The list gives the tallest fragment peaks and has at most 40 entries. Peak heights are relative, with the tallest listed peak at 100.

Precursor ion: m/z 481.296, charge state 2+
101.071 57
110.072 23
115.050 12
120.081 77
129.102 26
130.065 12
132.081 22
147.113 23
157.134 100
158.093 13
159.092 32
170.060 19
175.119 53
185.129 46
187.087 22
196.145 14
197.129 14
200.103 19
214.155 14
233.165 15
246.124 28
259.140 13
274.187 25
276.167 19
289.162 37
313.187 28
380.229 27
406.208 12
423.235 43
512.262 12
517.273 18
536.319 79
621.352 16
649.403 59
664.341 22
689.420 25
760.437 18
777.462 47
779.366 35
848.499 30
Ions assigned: 175.119: y1 | 276.167: y2 | 423.235: y3 | 536.319: y4 | 649.403: y5 | 777.462: y6 | 848.499: y7 | 185.129: b2 | 313.187: b3 | 158.093: y1-NH3 | 259.140: y2-NH3 | 406.208: y3-NH3 | 760.437: y6-NH3 | 380.229: y6-H2O 2+ | 157.134: a2 | 200.103: internal-AQ | 101.071: imm(Q) | 120.081: imm(F)
Candidates, best first:
1. LAQILFTR (99%)
Mods: none
Bonds covered: 7 of 7
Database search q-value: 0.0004
Organism: Drosophila melanogaster
Residues the ladder does not order: none

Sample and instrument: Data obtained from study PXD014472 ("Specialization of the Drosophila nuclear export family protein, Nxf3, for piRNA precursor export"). Taxon: Drosophila melanogaster. Experimental condition: strain: w1118; material: ovary; genotype: wild type (control); time: 3-5 days old; treatment: Nxf3 immunoprecipitation; extract: anti-Nxf3 immunoprecipitate, on-bead trypsin digest. The peptides result from digestion with trypsin. The spectra come from Q Exactive HF, and fragmentation was by HCD.